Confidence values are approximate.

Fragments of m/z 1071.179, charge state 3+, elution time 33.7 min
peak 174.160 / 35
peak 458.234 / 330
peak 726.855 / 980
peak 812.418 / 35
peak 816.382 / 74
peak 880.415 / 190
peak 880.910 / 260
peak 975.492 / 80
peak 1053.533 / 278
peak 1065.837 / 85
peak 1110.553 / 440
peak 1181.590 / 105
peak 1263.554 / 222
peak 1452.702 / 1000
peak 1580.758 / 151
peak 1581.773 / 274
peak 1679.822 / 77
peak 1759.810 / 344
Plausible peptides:
- GPSGPP(+15.99)GPDGNKGEP(+15.99)GVVGAP(+15.99)GTAGPSGPSGLPGER [0.30]
Measured neutral mass: 3210.515 Da
Annotated peaks:
  458.234 y4
  812.418 y8
  1053.533 y11 +PSG
  1110.553 y12 +G
  1181.590 y13 +A
  1452.702 y16 +P(+15.99)GT
  726.855 y16²⁺
  1580.758 y18 +GA
  1679.822 y19 +V
  1263.554 b14
  816.382 b18²⁺
  1759.810 b20 +GA
  880.415 b20²⁺
  880.910 b20²⁺ M+1
  1581.773 y18 M+1

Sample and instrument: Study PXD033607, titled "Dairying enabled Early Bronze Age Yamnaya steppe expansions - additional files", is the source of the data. Ancient human dental calculus from archaeological individuals of the Eurasian steppe was analysed by shotgun proteomics to detect dietary proteins, especially milk proteins, as evidence of dairying. This deposit adds raw data for several individuals plus the extraction blanks processed alongside them. The digest was prepared with trypsin. The mass spectrometer was Q Exactive HF.